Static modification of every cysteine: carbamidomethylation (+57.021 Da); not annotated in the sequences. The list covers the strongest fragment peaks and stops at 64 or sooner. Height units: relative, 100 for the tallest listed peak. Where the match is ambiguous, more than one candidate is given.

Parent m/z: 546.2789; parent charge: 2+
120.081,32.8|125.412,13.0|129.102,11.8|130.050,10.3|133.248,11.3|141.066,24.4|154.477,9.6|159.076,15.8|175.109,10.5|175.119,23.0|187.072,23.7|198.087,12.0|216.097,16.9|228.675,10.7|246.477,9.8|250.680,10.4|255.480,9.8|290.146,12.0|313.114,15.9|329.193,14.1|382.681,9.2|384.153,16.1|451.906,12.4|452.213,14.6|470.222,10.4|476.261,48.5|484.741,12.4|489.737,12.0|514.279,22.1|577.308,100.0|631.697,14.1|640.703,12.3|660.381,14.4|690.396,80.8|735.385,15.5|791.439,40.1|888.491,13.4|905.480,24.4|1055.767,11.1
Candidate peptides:
1. ADNTLTFGPR (99%)
Mods: none
Formula: C47H74N14O16
Precursor error: +2.3 ppm
Explained intensity: 57%
Bonds covered: 7 of 9
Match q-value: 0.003
Neutral mass: 1090.543 Da
Identified fragments: 577.308 y5, 690.396 y6, 476.261 y4, 791.439 y7, 120.081 Imm-F, 905.480 y8, 187.072 b2, 175.119 y1, 216.097 internal-NT, 384.153 b4-H2O, 159.076 a2, 329.193 y3, 198.087 internal-NT-H2O

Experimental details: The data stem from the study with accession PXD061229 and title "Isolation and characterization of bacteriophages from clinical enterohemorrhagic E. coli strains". Sample details: organism: Escherichia phage; strain: phi345; material: CsCl-purified phage particles; shiga toxin gene: stx2a present. Enzyme used for proteolysis: trypsin. Spectra were recorded on Orbitrap Fusion Lumos using HCD fragmentation.